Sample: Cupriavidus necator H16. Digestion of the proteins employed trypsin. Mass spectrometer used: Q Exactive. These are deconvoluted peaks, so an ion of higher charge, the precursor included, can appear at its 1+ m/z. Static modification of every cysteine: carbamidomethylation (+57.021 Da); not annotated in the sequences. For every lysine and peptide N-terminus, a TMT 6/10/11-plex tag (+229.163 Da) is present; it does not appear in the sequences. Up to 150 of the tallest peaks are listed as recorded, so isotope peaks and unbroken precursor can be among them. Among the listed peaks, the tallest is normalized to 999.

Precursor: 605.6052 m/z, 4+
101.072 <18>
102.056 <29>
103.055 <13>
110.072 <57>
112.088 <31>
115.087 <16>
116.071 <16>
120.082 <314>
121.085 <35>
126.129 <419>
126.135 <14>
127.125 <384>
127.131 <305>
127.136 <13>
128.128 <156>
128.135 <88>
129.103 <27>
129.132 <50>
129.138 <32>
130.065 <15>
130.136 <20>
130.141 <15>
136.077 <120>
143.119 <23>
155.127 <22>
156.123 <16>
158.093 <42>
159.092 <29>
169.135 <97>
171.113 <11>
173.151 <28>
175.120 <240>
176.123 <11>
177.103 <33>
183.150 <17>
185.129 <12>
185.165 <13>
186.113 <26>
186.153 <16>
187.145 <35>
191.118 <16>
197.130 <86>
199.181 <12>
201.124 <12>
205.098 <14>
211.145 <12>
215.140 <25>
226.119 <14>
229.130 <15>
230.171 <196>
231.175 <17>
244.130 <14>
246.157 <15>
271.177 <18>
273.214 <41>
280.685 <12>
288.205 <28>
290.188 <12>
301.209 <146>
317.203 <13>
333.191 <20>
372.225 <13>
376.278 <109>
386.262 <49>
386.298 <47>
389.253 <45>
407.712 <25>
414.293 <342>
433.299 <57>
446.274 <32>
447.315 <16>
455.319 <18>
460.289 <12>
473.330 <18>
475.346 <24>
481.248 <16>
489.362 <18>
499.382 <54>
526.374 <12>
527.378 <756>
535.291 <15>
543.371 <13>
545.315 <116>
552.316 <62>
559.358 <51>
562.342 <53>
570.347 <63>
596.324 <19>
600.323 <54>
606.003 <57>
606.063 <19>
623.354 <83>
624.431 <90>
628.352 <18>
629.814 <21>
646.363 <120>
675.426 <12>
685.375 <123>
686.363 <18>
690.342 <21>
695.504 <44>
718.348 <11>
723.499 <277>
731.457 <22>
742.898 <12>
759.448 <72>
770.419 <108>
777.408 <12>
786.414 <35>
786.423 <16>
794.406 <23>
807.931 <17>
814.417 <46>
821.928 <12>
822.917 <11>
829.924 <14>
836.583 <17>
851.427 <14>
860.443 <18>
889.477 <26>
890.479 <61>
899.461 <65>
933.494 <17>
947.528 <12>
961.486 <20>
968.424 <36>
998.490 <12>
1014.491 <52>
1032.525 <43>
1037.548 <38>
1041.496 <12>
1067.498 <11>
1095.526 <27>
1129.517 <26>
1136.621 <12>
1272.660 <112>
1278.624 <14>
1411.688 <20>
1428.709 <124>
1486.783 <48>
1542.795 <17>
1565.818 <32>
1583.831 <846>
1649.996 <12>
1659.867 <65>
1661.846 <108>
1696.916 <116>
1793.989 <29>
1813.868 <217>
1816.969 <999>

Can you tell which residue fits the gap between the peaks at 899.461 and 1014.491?
For a gap of 115.030, the match is aspartate (D), with residue mass 115.027.

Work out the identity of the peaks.
mz,ion
102.06,E immonium
112.09,R-NH3 immonium
120.08,F immonium
121.09,F immonium isotope
126.13,reporter
126.14,reporter
127.13,reporter
127.13,reporter
127.14,reporter
128.13,reporter
128.14,reporter
129.13,reporter
129.14,reporter
130.14,reporter
130.14,reporter
136.08,Y immonium
158.09,y1-NH3
169.14,internal PV-CO
175.12,y1
176.12,y1 isotope
183.15,internal IP-CO
187.15,internal TI-CO
197.13,internal PV
211.15,internal IP
215.14,internal TI
230.17,intact tag
231.18,intact tag isotope
271.18,y2-NH3
273.21,a1
288.21,y2
301.21,b1
372.23,y3-NH3
386.30,a2
389.25,y3
414.29,b2
455.32,internal PK
499.38,a3
527.38,b3
535.29,y4-NH3
552.32,y4
570.35,internal PKD
623.35,y5
624.43,b4
685.38,internal PKDD
695.50,a5
723.50,b5
770.42,y6
814.42,internal PKDDE
836.58,b6
899.46,y7
961.49,internal PKDDEF
1014.49,y8
1129.52,y9
1486.78,y10
1565.82,y11-H2O
1583.83,y11
1650.00,b11
1696.92,y12

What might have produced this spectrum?
  ALIPVLPKDDEFAYTIR, probability 99%